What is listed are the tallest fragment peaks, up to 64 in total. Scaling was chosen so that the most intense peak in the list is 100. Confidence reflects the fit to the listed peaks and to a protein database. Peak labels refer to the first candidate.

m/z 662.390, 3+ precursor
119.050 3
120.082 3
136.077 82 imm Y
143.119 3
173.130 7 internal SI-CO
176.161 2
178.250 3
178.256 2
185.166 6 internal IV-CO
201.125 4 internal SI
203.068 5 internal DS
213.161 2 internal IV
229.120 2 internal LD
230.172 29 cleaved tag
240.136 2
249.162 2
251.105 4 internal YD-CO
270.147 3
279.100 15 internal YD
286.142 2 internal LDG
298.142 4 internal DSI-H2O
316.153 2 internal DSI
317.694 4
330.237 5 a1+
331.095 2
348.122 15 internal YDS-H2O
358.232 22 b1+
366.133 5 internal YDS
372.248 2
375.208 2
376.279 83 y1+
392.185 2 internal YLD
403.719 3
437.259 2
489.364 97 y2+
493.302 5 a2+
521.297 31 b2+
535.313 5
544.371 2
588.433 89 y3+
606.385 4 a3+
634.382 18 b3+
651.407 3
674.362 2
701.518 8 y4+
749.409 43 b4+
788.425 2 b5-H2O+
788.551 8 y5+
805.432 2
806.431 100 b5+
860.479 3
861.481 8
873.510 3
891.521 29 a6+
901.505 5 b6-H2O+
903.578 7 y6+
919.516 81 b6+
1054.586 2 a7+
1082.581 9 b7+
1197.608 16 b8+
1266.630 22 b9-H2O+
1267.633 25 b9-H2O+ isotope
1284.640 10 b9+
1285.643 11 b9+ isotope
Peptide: [TMT6plex]-QYLDGLYDSIVLK[TMT6plex]
Match probability: 99%
PTMs: a TMT 6/10/11-plex tag on the N-terminus and a TMT 6/10/11-plex tag on K13; Elemental formula: C87[13C]8H151N17[15N]2O26; Theoretical neutral mass: 1984.1287 Da; Share of listed intensity explained: 93%

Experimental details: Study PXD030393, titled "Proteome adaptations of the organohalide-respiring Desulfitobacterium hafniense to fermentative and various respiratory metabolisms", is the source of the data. Material from Desulfitobacterium hafniense DCB-2 was analysed. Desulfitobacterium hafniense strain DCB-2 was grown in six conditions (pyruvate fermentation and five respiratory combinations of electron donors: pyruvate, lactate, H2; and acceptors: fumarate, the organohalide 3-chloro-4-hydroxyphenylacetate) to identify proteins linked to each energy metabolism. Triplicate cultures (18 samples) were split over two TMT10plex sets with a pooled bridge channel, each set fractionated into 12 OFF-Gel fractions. The proteins underwent trypsin digestion. Spectra from Orbitrap Fusion Lumos, fragmentation method HCD.